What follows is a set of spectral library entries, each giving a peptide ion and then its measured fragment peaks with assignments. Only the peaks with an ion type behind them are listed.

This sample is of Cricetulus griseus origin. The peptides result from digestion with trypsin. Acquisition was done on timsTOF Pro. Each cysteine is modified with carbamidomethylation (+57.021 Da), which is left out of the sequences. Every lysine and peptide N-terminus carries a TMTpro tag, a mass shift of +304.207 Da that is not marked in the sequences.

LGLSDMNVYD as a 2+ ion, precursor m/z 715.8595
136.076 999 imm. Y
297.110 46 y2
418.297 168 b1
475.319 102 b2
588.404 193 b3
657.418 37 b4-H2O
675.435 99 b4
790.463 772 b5
921.503 182 b6
1007.553 38 a7
1035.548 277 b7
Chance of being right: 99%